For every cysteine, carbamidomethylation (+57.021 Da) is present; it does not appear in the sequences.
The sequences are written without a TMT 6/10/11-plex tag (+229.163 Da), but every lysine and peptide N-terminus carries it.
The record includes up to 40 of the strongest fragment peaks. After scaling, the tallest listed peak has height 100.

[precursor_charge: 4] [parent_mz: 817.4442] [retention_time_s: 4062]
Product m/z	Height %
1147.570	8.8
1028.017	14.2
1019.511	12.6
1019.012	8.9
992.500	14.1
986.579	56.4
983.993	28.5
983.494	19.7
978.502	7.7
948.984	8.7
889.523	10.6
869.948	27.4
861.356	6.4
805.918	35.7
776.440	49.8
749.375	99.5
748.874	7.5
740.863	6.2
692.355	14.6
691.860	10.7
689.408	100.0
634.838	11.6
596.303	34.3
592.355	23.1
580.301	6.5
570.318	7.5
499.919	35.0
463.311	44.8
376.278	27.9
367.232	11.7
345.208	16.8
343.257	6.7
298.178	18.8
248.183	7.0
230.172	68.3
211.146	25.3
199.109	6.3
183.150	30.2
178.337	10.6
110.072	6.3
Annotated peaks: {"689.408": "y4", "749.375": "b9(2+)", "230.172": "whole tag", "986.579": "y7", "776.440": "y5", "463.311": "y2", "805.918": "b10(2+)", "499.919": "b9(3+)", "596.303": "b3", "183.150": "internal-LP-CO", "983.993": "b14-NH3(2+)", "376.278": "y1", "869.948": "b11(2+)", "211.146": "internal-LP", "592.355": "y3", "983.494": "b14-H2O(2+)", "298.178": "internal-PLS", "345.208": "y4(2+)", "1028.017": "b15(2+)", "992.500": "b14(2+)", "1019.511": "b15-NH3(2+)", "367.232": "b1", "634.838": "b7(2+)", "691.860": "b8(2+)", "889.523": "y6", "1019.012": "b15-H2O(2+)", "948.984": "b13(2+)", "570.318": "b6(2+)", "580.301": "b11(3+)", "110.072": "imm H", "740.863": "b9-NH3(2+)"}
Proposed peptide: HNDGKEENDIQTGSALLPLSPESK (0.99)
Calculated mass: 3265.7399 Da | Bond coverage: 18 of 23 | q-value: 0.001 | Neutral mass: 3265.748 Da

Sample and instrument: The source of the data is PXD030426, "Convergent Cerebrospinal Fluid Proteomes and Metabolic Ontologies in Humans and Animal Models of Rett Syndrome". Species in the dataset: Homo sapiens and Rattus norvegicus. The study compares proteomes of wild type and Mecp2 knockout rat cortex, hippocampus and cerebrospinal fluid at postnatal day 25, cerebrospinal fluid of Rett syndrome patients before and after recombinant IGF-1 treatment, and LUHMES neurons carrying Mecp2 knockout or disease-associated point mutations. Tissue and cell samples were TMT-labelled; cerebrospinal fluid was measured label-free. Only two TMT pooled runs are deposited here. Tissue lysed in 8 M urea Tris buffer with protease and phosphatase inhibitors, trypsin digested overnight, TMT labelled and pooled; analysed on Orbitrap Fusion Lumos. The proteins were cleaved with trypsin. The fragmentation method was HCD, and the measurements were made on Orbitrap Fusion Lumos.